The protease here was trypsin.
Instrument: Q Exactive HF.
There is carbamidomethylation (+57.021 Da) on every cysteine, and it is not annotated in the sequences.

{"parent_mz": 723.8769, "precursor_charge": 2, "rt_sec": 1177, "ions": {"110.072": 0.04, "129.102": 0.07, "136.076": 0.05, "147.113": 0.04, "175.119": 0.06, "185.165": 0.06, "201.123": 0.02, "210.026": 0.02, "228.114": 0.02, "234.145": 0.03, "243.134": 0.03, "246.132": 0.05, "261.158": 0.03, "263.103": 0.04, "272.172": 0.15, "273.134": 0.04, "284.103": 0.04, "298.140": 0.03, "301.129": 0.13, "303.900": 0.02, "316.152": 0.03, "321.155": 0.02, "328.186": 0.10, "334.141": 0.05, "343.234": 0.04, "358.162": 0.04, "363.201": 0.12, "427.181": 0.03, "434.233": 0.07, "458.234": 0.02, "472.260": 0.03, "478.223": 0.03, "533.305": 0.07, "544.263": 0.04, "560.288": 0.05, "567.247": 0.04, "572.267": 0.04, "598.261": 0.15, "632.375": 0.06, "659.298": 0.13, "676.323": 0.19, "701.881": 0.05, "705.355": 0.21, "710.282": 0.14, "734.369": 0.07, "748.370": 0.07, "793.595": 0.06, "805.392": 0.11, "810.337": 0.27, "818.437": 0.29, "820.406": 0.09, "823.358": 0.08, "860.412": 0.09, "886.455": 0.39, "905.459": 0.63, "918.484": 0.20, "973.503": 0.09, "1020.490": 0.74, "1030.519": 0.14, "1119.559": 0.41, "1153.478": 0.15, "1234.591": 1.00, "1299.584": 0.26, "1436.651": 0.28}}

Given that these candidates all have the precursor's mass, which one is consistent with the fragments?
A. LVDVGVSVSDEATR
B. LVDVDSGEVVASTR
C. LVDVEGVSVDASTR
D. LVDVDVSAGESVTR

Answer: B, LVDVDSGEVVASTR. Compare the matched b and y ions: 6 for A, 12 for B, 8 for C and 7 for D.

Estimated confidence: 99%
Peaks accounted for: y12 = 1234.591, y10 = 1020.490, y9 = 905.459, y11 = 1119.559, y8 = 818.437, y3 = 363.201, b3 = 328.186, y4 = 434.233, y5 = 533.305, a2 = 185.165, y1 = 175.119, y6 = 632.375, y11++ = 560.288